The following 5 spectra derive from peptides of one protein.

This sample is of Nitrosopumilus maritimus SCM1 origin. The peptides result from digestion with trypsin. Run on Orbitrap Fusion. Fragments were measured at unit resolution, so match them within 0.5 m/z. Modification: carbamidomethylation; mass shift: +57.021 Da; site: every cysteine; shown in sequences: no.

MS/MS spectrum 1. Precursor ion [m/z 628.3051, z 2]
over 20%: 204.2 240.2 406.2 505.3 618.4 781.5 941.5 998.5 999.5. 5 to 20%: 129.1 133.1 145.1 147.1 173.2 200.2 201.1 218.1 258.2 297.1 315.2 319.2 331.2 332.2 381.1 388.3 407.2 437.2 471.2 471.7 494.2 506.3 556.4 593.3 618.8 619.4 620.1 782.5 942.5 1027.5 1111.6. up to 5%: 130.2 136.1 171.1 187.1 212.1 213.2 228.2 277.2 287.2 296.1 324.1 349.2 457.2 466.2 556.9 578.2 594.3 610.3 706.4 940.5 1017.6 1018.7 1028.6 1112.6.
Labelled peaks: {"147.1": "y1 +K", "204.2": "y2 +G", "319.2": "y3 +D", "406.2": "y4 +S", "505.3": "y5 +V", "618.4": "y6 +I", "781.5": "y7 +Y", "941.5": "y8 +C", "471.2": "y8²⁺", "998.5": "y9 +G", "1111.6": "y10 +L", "556.4": "y10²⁺", "145.1": "b2 +GS", "258.2": "b3 +L", "315.2": "b4 +G", "129.1": "y1-H2O", "187.1": "y2-NH3", "388.3": "y4-H2O", "240.2": "b3-H2O", "297.1": "b4-H2O", "457.2": "b5-H2O", "287.2": "a4", "610.3": "a6", "136.1": "imm Y", "407.2": "y4 M+1", "506.3": "y5 M+1", "782.5": "y7 M+1", "942.5": "y8 M+1", "999.5": "y9 M+1", "1112.6": "y10 M+1"}
Assignment: GSLGCYIVSDGK
Certainty: very strong, 99%

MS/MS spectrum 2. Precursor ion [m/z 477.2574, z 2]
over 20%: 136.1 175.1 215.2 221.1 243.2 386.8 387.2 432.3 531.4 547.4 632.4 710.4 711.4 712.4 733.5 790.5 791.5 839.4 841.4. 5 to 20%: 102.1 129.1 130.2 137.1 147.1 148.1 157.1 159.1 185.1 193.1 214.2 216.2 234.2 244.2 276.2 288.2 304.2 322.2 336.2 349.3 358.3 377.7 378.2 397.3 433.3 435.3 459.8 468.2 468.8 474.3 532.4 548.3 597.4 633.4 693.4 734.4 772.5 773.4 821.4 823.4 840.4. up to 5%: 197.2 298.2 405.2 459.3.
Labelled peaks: {"175.1": "y1 +R", "288.2": "y2 +L", "387.2": "y3 +V", "474.3": "y4 +S", "531.4": "y5 +G", "632.4": "y6 +T", "733.5": "y7 +T", "790.5": "y8 +G", "221.1": "b2 +YG", "322.2": "b3 +T", "157.1": "y1-H2O", "304.2": "b3-H2O", "405.2": "b4-H2O", "193.1": "a2", "468.2": "precursor-H2O²⁺", "532.4": "y5 M+1", "633.4": "y6 M+1", "734.4": "y7 M+1", "791.5": "y8 M+1"}
Assignment: YGTTGSVLR
Certainty: very strong, 99%

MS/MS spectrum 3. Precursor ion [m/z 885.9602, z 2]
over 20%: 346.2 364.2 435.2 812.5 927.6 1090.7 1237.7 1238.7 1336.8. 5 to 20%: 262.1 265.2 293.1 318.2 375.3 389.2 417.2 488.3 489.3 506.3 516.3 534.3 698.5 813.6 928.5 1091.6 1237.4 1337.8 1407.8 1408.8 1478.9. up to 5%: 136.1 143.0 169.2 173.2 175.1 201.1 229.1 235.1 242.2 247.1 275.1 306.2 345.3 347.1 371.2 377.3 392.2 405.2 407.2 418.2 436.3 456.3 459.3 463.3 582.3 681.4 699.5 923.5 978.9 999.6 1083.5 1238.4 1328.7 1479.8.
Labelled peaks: {"175.1": "y1 +R", "262.1": "y2 +S", "375.3": "y3 +I", "488.3": "y4 +L", "698.5": "y6 +PI", "812.5": "y7 +N", "927.6": "y8 +D", "1090.7": "y9 +Y", "1237.7": "y10 +F", "1336.8": "y11 +V", "1407.8": "y12 +A", "1478.9": "y13 +A", "293.1": "b2 +EY", "364.2": "b3 +A", "435.2": "b4 +A", "534.3": "b5 +V", "681.4": "b6 +F", "275.1": "b2-H2O", "346.2": "b3-H2O", "417.2": "b4-H2O", "516.3": "b5-H2O", "265.2": "a2", "407.2": "a4", "506.3": "a5", "136.1": "imm Y", "418.2": "b4-H2O M+1", "436.3": "b4 M+1", "699.5": "y6 M+1", "813.6": "y7 M+1", "928.5": "y8 M+1", "1091.6": "y9 M+1", "1337.8": "y11 M+1", "1408.8": "y12 M+1", "1479.8": "y13 M+1"}
Assignment: EYAAVFYDNPILISR
Certainty: very strong, 99%

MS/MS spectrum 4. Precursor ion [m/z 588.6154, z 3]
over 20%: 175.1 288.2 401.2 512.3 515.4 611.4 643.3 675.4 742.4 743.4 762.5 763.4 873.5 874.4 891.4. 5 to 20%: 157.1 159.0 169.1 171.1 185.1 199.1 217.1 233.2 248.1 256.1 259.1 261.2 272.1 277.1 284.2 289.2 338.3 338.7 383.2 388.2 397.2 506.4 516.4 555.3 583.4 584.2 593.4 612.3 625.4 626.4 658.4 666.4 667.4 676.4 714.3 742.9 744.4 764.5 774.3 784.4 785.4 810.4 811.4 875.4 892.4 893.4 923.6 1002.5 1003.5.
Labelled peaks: {"175.1": "y1 +R", "288.2": "y2 +I", "401.2": "y3 +I", "515.4": "y4 +N", "675.4": "y5 +C", "338.3": "y5²⁺", "762.5": "y6 +S", "891.4": "y7 +E", "784.4": "y12²⁺", "383.2": "b3 +VPW", "611.4": "b5 +LD", "742.4": "b6 +M", "873.5": "b7 +M", "1002.5": "b8 +E", "625.4": "b10²⁺ +SC", "157.1": "y1-H2O", "658.4": "y5-NH3", "593.4": "b5-H2O", "169.1": "a2", "583.4": "a5", "159.0": "imm W", "516.4": "y4 M+1", "612.3": "b5 M+1", "676.4": "y5 M+1", "763.4": "y6 M+1", "892.4": "y7 M+1"}
Assignment: VPWLDMMESCNIIR
Certainty: very strong, 99%

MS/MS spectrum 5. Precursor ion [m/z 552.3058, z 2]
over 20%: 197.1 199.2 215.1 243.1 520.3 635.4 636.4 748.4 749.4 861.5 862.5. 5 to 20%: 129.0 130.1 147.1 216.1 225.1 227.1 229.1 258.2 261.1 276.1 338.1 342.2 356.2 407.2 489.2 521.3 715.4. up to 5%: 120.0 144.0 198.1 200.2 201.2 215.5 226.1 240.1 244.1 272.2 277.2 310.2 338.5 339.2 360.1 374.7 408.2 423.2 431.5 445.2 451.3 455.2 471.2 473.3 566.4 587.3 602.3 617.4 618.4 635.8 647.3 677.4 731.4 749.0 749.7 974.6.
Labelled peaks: {"147.1": "y1 +K", "276.1": "y2 +E", "407.2": "y3 +M", "520.3": "y4 +L", "635.4": "y5 +D", "748.4": "y6 +I", "374.7": "y6²⁺", "861.5": "y7 +L", "974.6": "y8 +L", "243.1": "b2 +EL", "356.2": "b3 +L", "129.0": "y1-H2O", "258.2": "y2-H2O", "617.4": "y5-H2O", "731.4": "y6-NH3", "225.1": "b2-H2O", "338.1": "b3-H2O", "451.3": "b4-H2O", "566.4": "b5-H2O", "215.1": "a2", "408.2": "y3 M+1", "521.3": "y4 M+1", "862.5": "y7 M+1"}
Assignment: ELLIDLMEK
Certainty: very strong, 99%

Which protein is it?
NADH dehydrogenase (Quinone) (Nmar_0279, A9A347).

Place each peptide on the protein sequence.
ELLIDLMEK (146-154), EYAAVFYDNPILISR (195-209), YGTTGSVLR (224-232), VPWLDMMESCNIIR (270-283), GSLGCYIVSDGK (320-331).

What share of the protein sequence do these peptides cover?
59 of 378 amino acid residues (16%).